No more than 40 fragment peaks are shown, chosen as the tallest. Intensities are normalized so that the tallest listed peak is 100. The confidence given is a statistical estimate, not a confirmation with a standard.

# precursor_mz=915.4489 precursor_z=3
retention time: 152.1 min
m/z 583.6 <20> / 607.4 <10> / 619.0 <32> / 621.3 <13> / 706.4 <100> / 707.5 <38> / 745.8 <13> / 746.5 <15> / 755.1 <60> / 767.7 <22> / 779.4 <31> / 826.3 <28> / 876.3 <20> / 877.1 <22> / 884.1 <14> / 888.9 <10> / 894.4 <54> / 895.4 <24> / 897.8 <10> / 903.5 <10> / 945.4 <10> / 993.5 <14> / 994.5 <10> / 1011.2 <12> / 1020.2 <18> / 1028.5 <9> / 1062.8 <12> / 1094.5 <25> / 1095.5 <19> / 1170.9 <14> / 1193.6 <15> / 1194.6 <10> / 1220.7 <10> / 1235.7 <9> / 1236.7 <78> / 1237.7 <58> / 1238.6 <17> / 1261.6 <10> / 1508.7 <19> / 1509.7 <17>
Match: (+229.16)-ITYVPM(+15.99)TGGAPSMVTVDGTDTETR - 90%
Modifications: a TMT 6/10/11-plex tag on the N-terminus and oxidation on M6
Elemental formula: C113[13C]4H191N28[15N]O42S2
Monoisotopic mass: 2743.3247 Da
Precursor error: +0.0 ppm
Backbone bonds with an ion: 11 of 23
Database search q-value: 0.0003
From protein: Tenascin (Tnc, Q80YX1)
Species: Mus musculus
Stretches of unproven order: I1-Y3, P5-M6, T7-A10, P11-M13, G18-T19, D20-T21, E22-R24
Explained peaks: b3 = 607.4, b10(2+) = 619.0, y5 = 621.3, b4 or y13(2+) = 706.4, y14(2+) = 755.1, y7 = 779.4, b14(2+) = 826.3, y8-18 or b15(2+) = 876.3, y18-18(2+) = 888.9, y8 = 894.4, y8 isotope = 895.4, y18(2+) = 897.8, y9 = 993.5, y9 isotope = 994.5, y20-18(2+) = 1011.2, y20(2+) = 1020.2, b19(2+) = 1062.8, y10 = 1094.5, y10 isotope = 1095.5, b21(2+) = 1170.9, y11 = 1193.6, y11 isotope = 1194.6, b10 = 1236.7, b10 isotope = 1237.7, y14 = 1508.7, y14 isotope = 1509.7

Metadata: The sample comes from Mus musculus. Digestion: trypsin. Instrument and fragmentation method: Orbitrap Fusion Lumos, CID. MS2 resolution: low (0.5 m/z tolerance).